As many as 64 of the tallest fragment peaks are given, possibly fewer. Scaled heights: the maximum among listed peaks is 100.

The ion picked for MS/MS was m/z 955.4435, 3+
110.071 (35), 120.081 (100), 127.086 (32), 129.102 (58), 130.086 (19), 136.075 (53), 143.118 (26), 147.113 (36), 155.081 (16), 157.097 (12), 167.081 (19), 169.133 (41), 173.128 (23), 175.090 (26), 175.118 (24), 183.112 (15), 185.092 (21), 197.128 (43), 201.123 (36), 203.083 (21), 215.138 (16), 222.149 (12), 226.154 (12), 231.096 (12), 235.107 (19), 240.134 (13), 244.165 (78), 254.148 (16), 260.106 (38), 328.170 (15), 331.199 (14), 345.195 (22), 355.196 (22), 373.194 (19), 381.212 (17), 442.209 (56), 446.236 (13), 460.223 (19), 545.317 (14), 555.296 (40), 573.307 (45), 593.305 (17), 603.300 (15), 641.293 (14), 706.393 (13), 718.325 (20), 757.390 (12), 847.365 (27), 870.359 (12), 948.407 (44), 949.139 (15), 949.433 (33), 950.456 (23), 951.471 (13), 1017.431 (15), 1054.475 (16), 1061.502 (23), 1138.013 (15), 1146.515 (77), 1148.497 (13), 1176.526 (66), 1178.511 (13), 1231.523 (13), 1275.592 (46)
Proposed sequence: AMGISIPSPVMEN(+0.98)NFVDLTEDTEEPK (possible); AMGISIPSPVMENN(+0.98)FVDLTEDTEEPK (possible)
Same sequence; the site is what is uncertain.
Source protein: Bromodomain-containing protein 7 (BRD7, Q9NPI1); Protein positions: 614-639
Peak identities for the first candidate:
* 120.081 = immonium F
* 244.165 = y2
* 1146.515 = y20^2
* 1176.526 = y10
* 129.102 = y1-H2O
* 442.209 = b5-H2O
* 1275.592 = y11
* 573.307 = b6
* 948.407 = y8
* 197.128 = internal-PV
* 169.133 = internal-PV-CO
* 555.296 = b6-H2O
* 260.106 = b3
* 147.113 = y1
* 201.123 = internal-IS
* 949.433 = parent-H2O^3
* 847.365 = y7
* 175.090 = a2
* 1061.502 = y9
* 173.128 = internal-IS-CO
* 355.196 = y3-H2O
* 345.195 = a4
* 185.092 = internal-PS
* 203.083 = b2
* 718.325 = y6
* 373.194 = b4
* 167.081 = internal-PS-H2O
* 460.223 = b5
* 130.086 = y1-NH3
* 381.212 = internal-PSPV
* 1054.475 = y18^2
* 215.138 = internal-LT
* 603.300 = y5
* 183.112 = internal-IS-H2O
* 1138.013 = y20-NH3^2
* 328.170 = internal-PVM
* 641.293 = internal-PSPVME
* 231.096 = internal-TE
* 157.097 = internal-PS-CO
* 757.390 = b8
* 226.154 = y2-H2O

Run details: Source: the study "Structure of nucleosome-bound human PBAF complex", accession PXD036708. The sample material stems from Homo sapiens. Experimental condition: strain: Expi293F; material: purified recombinant PBAF complex bound to acetylated nucleosome; treatment: DSS cross-linking with ADP-BeF3. enzyme=trypsin. Instrument and fragmentation method: Q Exactive, HCD.